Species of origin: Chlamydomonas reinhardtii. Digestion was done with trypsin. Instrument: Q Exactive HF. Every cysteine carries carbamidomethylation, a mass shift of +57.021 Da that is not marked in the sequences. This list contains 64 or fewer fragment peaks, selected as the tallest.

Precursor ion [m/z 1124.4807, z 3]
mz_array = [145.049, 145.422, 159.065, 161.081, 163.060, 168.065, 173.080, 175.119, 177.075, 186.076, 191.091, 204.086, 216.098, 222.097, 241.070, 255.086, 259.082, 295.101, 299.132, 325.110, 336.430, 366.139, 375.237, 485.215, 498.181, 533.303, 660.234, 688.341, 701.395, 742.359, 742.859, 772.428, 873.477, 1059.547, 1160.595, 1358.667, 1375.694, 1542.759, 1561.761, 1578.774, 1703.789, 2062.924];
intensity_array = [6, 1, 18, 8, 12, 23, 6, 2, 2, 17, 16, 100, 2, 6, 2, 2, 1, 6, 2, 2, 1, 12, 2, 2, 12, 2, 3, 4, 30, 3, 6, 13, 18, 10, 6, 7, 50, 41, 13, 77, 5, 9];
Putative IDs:
1. NTTWTAPAGTTVR plus an N-glycan near 1996 Da; its composition is open (90%)
Observed mass: 3370.420 Da
Annotated peaks:
175.119 → y1
375.237 → y3
533.303 → y5
701.395 → y7
772.428 → y8
873.477 → y9
1059.547 → y10
1160.595 → y11
216.098 → b2
299.132 → b3-H2O
485.215 → b4-H2O
168.065 → ox HexNAc-2H2O
186.076 → ox HexNAc-H2O
204.086 → ox HexNAc
366.139 → ox HexHexNAc
688.341 → Y0²⁺
1375.694 → Y0
1578.774 → Y1